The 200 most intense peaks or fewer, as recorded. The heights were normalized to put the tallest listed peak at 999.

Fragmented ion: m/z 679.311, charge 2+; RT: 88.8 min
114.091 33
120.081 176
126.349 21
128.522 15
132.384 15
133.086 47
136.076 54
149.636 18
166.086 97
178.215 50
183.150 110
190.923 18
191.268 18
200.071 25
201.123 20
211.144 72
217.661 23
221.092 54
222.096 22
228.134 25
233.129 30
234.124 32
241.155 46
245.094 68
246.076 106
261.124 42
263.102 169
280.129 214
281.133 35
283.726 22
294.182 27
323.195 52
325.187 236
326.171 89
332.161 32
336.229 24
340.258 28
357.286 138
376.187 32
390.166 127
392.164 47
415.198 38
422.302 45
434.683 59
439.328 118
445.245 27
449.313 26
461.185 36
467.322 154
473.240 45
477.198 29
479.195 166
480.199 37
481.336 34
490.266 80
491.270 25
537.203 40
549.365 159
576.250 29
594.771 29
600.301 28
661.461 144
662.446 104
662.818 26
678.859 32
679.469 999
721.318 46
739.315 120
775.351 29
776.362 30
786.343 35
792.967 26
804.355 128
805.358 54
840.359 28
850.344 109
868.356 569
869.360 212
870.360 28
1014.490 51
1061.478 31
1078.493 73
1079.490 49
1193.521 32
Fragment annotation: 166.086 is y_1, 280.129 is y_2, 490.266 is y_4, 245.094 is b_2, 392.164 is b_3, 479.195 is b_4, 576.250 is b_5, 739.315 is b_6, 868.356 is b_7, 1078.493 is b_9, 263.102 is y_2-NH3, 376.187 is y_3-NH3, 473.240 is y_4-NH3, 415.198 is b_4-CH4SO, 461.185 is b_4-H2O, 804.355 is b_7-CH4SO, 850.344 is b_7-H2O, 1014.490 is b_9-CH4SO, 840.359 is a_7, 183.150 is PL-CO internal, 211.144 is PL internal, 228.134 is LN internal, 233.129 is PY-CO internal, 261.124 is PY internal, 325.187 is PLN internal, 332.161 is PFS internal, 390.166 is PYE internal, 477.198 is SPYE internal, 600.301 is PYEPL internal, 721.318 is PFSPYE internal, 120.081 is immonium F, 136.076 is immonium Y, 281.133 is y_2+i, 480.199 is b_4+i, 491.270 is y_4+i, 805.358 is b_7-CH4SO+i, 869.360 is b_7+i, 870.360 is b_7+2i, 1079.490 is b_9+i
Possible sequences: {"M(ox)PFSPYEPLNF": "confident"}
Mods: oxidation on M1
Molecular formula: C65H88N12O18S
Theoretical neutral mass: 1356.6060 Da
Share of listed intensity explained: 53%
Cleavages seen: 8 of 10
Neutral mass: 1356.607 Da
Stretches of unproven order: M1-P2, P8-L9

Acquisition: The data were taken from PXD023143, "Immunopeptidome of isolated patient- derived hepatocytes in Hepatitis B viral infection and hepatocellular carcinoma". Organism of origin: Homo sapiens. Sample conditions: extract: HLA-I bound peptides (immunoprecipitation). Keep in mind that nobody digested this sample with a protease before measuring it. Acquisition details: instrument Orbitrap Fusion Lumos, fragmentation HCD.